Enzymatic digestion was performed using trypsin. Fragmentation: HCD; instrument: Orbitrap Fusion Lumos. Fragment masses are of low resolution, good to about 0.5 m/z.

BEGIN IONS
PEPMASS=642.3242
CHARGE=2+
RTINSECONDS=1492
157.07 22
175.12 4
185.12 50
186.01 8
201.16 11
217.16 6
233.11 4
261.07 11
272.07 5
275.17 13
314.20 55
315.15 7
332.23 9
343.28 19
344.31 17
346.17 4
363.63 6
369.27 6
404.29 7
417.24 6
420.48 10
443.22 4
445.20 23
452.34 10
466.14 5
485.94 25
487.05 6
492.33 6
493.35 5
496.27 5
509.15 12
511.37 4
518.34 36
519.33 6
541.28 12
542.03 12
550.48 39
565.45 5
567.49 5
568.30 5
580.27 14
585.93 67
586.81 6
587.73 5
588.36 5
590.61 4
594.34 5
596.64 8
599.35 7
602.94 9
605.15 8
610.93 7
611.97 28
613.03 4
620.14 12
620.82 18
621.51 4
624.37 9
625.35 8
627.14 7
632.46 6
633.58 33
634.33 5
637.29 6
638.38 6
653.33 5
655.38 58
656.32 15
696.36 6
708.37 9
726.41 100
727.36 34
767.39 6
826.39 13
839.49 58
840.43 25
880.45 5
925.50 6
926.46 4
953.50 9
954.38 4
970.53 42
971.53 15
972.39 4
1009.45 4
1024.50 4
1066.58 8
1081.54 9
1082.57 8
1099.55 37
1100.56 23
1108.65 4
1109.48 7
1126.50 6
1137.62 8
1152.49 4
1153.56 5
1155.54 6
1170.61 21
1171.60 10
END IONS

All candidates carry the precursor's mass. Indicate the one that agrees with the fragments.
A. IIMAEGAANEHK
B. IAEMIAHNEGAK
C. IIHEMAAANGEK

(B)

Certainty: very high, 99%
Matched peaks: 275.17 y3 | 404.29 y4 | 518.34 y5 | 655.38 y6 | 726.41 y7 | 839.49 y8 | 420.48 y8²⁺ | 970.53 y9 | 485.94 y9²⁺ | 1099.55 y10 | 550.48 y10²⁺ | 1170.61 y11 | 585.93 y11²⁺ | 185.12 b2 | 314.20 b3 | 445.20 b4 | 880.45 b8 | 1009.45 b9 | 1066.58 b10 | 1137.62 b11 | 201.16 y2-NH3 | 637.29 y6-H2O | 708.37 y7-H2O | 953.50 y9-NH3 | 1081.54 y10-H2O | 1152.49 y11-H2O | 1153.56 y11-NH3 | 157.07 a2 | 417.24 a4 | 541.28 b5-NH3 or y10-H2O²⁺ | 633.58 prec-H2O²⁺ | 519.33 y5 isotope | 656.32 y6 isotope | 727.36 y7 isotope | 840.43 y8 isotope | 954.38 y9-NH3 isotope | 971.53 y9 isotope | 1100.56 y10 isotope | 1171.60 y11 isotope